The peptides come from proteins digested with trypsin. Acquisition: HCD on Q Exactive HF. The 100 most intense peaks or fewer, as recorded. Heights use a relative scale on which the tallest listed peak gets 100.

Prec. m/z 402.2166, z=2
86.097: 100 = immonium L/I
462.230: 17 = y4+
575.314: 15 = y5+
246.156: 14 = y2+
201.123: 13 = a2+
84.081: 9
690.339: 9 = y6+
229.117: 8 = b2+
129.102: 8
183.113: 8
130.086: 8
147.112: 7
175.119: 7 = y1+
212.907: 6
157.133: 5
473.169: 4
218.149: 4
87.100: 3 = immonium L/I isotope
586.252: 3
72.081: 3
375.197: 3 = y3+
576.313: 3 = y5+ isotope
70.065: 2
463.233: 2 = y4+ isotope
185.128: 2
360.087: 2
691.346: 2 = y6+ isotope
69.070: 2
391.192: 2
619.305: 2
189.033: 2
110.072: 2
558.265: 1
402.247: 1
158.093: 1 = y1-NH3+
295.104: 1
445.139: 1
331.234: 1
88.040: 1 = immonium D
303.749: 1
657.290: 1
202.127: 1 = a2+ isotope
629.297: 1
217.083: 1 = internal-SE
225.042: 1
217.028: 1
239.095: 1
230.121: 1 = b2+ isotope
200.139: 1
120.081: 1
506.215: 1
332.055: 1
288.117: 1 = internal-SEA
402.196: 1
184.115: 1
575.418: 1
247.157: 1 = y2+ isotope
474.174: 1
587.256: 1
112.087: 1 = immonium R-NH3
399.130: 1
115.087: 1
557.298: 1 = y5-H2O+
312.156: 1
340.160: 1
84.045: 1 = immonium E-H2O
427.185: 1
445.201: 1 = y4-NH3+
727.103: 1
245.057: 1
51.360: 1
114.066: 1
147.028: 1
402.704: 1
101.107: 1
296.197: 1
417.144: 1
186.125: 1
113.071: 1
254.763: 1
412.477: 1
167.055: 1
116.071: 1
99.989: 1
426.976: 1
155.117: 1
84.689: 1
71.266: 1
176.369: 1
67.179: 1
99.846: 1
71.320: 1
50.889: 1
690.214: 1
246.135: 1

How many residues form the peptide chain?
7 residues long.

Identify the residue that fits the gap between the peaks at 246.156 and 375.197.
Taking the difference yields 129.041, in agreement with glutamate (E), residue mass 129.043.

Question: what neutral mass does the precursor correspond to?
802.419 Da [(m/z − 1.00728) × 2].

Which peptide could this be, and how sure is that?
LDISEAR - high

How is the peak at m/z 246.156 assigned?
The signal at m/z 246.156 corresponds to y2+, namely the last 2 residues (AR), charge 1+.

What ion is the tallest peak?
Assignment for m/z 86.097: immonium L/I, i.e. the immonium ion of leucine or isoleucine.

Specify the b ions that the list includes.
b2.

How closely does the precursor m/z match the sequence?
Calc. m/z 402.2165, error +0.2 ppm.